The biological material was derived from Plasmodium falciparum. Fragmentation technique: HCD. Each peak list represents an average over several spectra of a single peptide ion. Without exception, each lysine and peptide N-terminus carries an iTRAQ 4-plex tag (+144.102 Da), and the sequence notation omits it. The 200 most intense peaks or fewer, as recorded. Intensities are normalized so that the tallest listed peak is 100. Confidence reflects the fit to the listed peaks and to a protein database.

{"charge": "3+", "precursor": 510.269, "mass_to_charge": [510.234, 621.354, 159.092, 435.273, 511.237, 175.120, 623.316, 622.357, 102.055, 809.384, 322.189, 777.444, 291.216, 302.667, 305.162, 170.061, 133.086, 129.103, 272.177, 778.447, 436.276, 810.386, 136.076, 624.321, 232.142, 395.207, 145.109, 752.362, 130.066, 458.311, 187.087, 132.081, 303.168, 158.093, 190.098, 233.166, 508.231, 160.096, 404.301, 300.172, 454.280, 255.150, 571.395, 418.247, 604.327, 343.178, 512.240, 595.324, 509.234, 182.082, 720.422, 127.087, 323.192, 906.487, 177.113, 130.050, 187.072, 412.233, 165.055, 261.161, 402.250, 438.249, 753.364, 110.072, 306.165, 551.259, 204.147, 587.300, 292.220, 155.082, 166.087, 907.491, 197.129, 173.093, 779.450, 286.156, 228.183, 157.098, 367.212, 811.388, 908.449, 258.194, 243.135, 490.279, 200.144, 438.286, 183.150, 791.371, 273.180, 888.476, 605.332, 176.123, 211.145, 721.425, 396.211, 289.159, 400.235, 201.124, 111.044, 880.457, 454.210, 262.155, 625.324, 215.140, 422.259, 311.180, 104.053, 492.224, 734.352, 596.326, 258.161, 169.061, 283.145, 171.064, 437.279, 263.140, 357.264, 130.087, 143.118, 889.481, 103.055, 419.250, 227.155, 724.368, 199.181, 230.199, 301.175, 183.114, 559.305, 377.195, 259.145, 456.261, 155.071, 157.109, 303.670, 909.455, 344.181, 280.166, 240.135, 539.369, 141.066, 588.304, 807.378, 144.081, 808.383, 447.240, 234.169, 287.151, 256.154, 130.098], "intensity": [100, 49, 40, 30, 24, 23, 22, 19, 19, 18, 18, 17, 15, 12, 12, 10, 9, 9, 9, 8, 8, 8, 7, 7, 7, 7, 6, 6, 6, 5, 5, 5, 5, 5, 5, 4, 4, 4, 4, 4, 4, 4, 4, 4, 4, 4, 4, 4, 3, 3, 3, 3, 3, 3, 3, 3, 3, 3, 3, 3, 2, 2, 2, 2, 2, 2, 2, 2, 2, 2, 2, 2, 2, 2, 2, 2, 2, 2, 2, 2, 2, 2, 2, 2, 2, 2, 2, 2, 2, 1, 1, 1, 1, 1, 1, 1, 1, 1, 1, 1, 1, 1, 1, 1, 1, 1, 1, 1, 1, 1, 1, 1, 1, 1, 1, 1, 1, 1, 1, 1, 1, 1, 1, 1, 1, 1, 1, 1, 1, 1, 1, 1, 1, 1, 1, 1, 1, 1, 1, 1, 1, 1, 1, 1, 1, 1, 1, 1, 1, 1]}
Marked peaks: 175.120 (y(1)); 322.189 (y(2)); 435.273 (y(3)); 621.354 (y(4)); 311.180 (y(4)++); 720.422 (y(5)); 777.444 (y(6)); 906.487 (y(7)); 232.142 (b(1)); 395.207 (b(2)); 623.316 (b(4)); 752.362 (b(5)); 809.384 (b(6)); 908.449 (b(7)); 157.109 (y(1)-H2O); 158.093 (y(1)-NH3); 305.162 (y(2)-NH3); 418.247 (y(3)-NH3); 604.327 (y(4)-NH3); 302.667 (y(4)-NH3++); 888.476 (y(7)-H2O); 377.195 (b(2)-H2O); 492.224 (b(3)-H2O); 734.352 (b(5)-H2O); 791.371 (b(6)-H2O); 204.147 (a(1)); 367.212 (a(2)); 595.324 (a(4)); 724.368 (a(5)); 880.457 (a(7)); 129.103 (int. GV-CO); 157.098 (int. GV); 169.061 (int. EG-H2O); 187.072 (int. EG); 215.140 (int. IE-CO); 233.166 (int. LF-CO); 243.135 (int. IE); 258.161 (int. VW-CO); 261.161 (int. LF); 272.177 (int. WL-CO); 286.156 (int. VW); 300.172 (int. WL); 343.178 (int. GVW); 447.240 (int. WLF); 456.261 (int. GVWL); 102.055 (E immonium); 136.076 (Y immonium); 159.092 (W immonium); 145.109 (whole tag); 160.096 (W immonium M+1); 176.123 (y(1) M+1); 234.169 (int. LF-CO M+1); 273.180 (int. WL-CO M+1); 301.175 (int. WL M+1); 303.168 (y(4)-NH3++ M+1); 303.670 (y(4)-NH3++ M+2); 306.165 (y(2)-NH3 M+1); 323.192 (y(2) M+1); 344.181 (int. GVW M+1); 396.211 (b(2) M+1); 419.250 (y(3)-NH3 M+1); 436.276 (y(3) M+1); 437.279 (y(3) M+2); 596.326 (a(4) M+1); 605.332 (y(4)-NH3 M+1); 622.357 (y(4) M+1); 624.321 (b(4) M+1); 625.324 (b(4) M+2); 721.425 (y(5) M+1); 753.364 (b(5) M+1); 778.447 (y(6) M+1); 779.450 (y(6) M+2); 810.386 (b(6) M+1); 811.388 (b(6) M+2); 889.481 (y(7)-H2O M+1); 907.491 (y(7) M+1); 909.455 (b(7) M+1)
First choice: SYDIEGVWLFR, 99%
Mods: only the fixed ones
Elemental formula: C70[13C]3H105N16[15N]O19
Calculated mass: 1527.7844 Da
Explained intensity: 62%
Bonds covered: 9 of 10